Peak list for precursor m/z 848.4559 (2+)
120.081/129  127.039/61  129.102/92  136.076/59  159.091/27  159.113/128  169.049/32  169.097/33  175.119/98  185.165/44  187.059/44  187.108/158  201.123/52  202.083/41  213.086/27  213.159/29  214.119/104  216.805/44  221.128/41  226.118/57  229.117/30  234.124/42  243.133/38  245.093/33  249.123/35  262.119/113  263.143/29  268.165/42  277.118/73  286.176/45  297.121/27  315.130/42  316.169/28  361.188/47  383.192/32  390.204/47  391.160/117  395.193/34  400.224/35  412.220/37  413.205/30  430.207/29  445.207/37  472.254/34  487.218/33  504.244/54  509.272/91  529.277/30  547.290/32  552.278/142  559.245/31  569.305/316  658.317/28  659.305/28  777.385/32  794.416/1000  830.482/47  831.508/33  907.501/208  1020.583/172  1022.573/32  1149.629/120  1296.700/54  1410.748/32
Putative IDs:
- SVVNFELLPQPPAER	99%
PTMs: none
Chemical formula: C77H122N20O23
Calculated monoisotopic mass: 1694.8992 Da
Mass error: -1.1 ppm
Matched intensity: 76%
Cleavages seen: 10 of 14
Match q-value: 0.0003
Neutral mass: 1694.897 Da
Order not fixed by the main ion series: S1-V2, P9-Q10, P12-E14
Peak identities:
120.081/129(F immonium)  127.039/61(unassigned)  129.102/92(unassigned)  136.076/59(unassigned)  159.091/27(unassigned)  159.113/128(a2)  169.049/32(unassigned)  169.097/33(b2-H2O)  175.119/98(y1)  185.165/44(unassigned)  187.059/44(unassigned)  187.108/158(b2)  201.123/52(unassigned)  202.083/41(unassigned)  213.086/27(unassigned)  213.159/29(unassigned)  214.119/104(int(VN))  216.805/44(unassigned)  221.128/41(unassigned)  226.118/57(int(PQ))  229.117/30(unassigned)  234.124/42(int(NF-CO))  243.133/38(int(EL))  245.093/33(unassigned)  249.123/35(int(FE-CO))  262.119/113(int(NF))  263.143/29(unassigned)  268.165/42(b3-H2O)  277.118/73(int(FE))  286.176/45(b3)  297.121/27(unassigned)  315.130/42(unassigned)  316.169/28(unassigned)  361.188/47(int(VNF))  383.192/32(b4-NH3)  390.204/47(int(FEL))  391.160/117(int(NFE))  395.193/34(int(PPAE))  400.224/35(b4)  412.220/37(unassigned)  413.205/30(unassigned)  430.207/29(unassigned)  445.207/37(unassigned)  472.254/34(y4)  487.218/33(unassigned)  504.244/54(int(NFEL))  509.272/91(unassigned)  529.277/30(b5-H2O)  547.290/32(b5)  552.278/142(y5-NH3)  559.245/31(unassigned)  569.305/316(y5)  658.317/28(b6-H2O)  659.305/28(b6-NH3)  777.385/32(y7-NH3)  794.416/1000(y7)  830.482/47(unassigned)  831.508/33(unassigned)  907.501/208(y8)  1020.583/172(y9)  1022.573/32(unassigned)  1149.629/120(y10)  1296.700/54(y11)  1410.748/32(y12)

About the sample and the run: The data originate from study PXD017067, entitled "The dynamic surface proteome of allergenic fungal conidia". Experimental condition: organism: Alternaria alternata; material: resting conidia. Digest: trypsin. Source instrument: Q Exactive.